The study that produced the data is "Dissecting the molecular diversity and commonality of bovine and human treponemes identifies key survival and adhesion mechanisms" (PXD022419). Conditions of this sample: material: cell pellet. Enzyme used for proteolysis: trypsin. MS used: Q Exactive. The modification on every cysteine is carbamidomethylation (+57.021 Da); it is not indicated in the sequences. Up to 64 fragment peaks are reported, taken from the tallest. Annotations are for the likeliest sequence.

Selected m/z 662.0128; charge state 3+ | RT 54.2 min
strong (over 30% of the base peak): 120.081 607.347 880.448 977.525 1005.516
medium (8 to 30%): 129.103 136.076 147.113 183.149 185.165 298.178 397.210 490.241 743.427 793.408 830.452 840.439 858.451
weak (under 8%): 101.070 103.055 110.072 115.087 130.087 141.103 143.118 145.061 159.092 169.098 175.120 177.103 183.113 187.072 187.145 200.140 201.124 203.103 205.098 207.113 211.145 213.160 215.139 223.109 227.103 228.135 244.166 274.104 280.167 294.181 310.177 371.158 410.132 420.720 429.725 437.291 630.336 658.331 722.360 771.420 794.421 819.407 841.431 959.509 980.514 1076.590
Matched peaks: 147.113 y1, 310.177 y2, 397.210 y3, 607.347 y5, 793.408 y7, 880.448 y8, 205.098 b2, 490.241 b4, 658.331 b6, 771.420 b7, 858.451 b8, 429.725 b8++, 1005.516 b9, 794.421 b15++, 129.103 y1-H2O, 130.087 y1-NH3, 840.439 b8-H2O, 841.431 b8-NH3, 420.720 b8-H2O++, 177.103 a2, 630.336 a6, 743.427 a7, 830.452 a8, 977.525 a9, 141.103 internal PA-CO, 145.061 internal SG, 169.098 internal PA, 183.113 internal LS-H2O, 183.149 internal PI-CO, 187.072 internal GE, 201.124 internal LS, 211.145 internal PI, 227.103 internal EP, 274.104 internal SGE, 280.167 internal PIS-H2O, 298.178 internal PIS, 371.158 internal SGEP, 120.081 imm. F, 136.076 imm. Y
Call: FGERPALSFVSGEPISYK [high, 99%]
Formula: C92H138N22O27 | Precursor error: +3.2 ppm | Bond coverage: 12 of 17 | Source protein: AMP-dependent synthetase/ligase domain-containing protein (HMPREF9195_00215, A0AA87TH25) | Protein positions: 23-40 | Observed mass: 1983.017 Da